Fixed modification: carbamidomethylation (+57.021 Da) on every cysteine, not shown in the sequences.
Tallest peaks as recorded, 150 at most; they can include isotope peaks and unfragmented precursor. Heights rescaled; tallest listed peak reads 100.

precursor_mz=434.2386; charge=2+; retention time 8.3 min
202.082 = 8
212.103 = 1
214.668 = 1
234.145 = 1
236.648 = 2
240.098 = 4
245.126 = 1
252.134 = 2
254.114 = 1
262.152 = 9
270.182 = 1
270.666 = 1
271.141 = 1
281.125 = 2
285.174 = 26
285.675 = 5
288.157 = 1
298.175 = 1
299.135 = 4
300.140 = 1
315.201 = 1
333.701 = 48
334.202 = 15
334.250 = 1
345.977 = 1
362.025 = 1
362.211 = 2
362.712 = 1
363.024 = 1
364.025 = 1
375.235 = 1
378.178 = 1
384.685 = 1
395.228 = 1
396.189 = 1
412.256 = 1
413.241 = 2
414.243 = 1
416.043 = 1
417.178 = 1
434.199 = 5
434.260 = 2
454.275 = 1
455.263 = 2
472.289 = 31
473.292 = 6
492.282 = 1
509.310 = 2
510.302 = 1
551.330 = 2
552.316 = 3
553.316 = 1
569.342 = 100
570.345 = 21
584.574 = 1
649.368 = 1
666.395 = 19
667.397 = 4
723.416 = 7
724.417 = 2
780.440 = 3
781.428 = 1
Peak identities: 375.24 -> y2 +K(+72.02)R, 472.29 -> y3 +P, 569.34 -> y4 +P, 285.17 -> y4 2+, 666.40 -> y5 +P, 333.70 -> y5 2+, 723.42 -> y6 +G, 362.21 -> y6 2+, 780.44 -> y7 +G, 202.08 -> b3 +SGG, 299.14 -> b4 +P, 396.19 -> b5 +P, 454.28 -> y3-H2O, 455.26 -> y3-NH3, 551.33 -> y4-H2O, 552.32 -> y4-NH3, 649.37 -> y5-NH3, 281.13 -> b4-H2O, 378.18 -> b5-H2O, 271.14 -> a4, 212.10 -> int. GGP, 252.13 -> int. GPP, 270.18 -> int. PK(+72.02)-CO, 298.18 -> int. PK(+72.02), 395.23 -> int. PPK(+72.02), 492.28 -> int. PPPK(+72.02), 285.68 -> y4 2+ isotope, 300.14 -> b4 isotope, 334.20 -> y5 2+ isotope, 362.71 -> y6 2+ isotope, 473.29 -> y3 isotope, 553.32 -> y4-NH3 isotope, 570.35 -> y4 isotope, 667.40 -> y5 isotope, 724.42 -> y6 isotope
Suggested sequence: SGGPPPK(+72.02)R (likely, 75%)
Observed mass: 866.463 Da

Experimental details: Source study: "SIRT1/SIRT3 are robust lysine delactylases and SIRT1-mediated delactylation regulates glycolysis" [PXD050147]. The sample comes from Homo sapiens. Recorded for this sample: strain: HepG2; material: cells; health: hepatoblastoma; genotype: SIRT1 knockout; extract: lysine lactylation peptide enrichment (pan anti-Kla). For digestion, trypsin was used. Data were collected with HCD fragmentation on Q Exactive HF.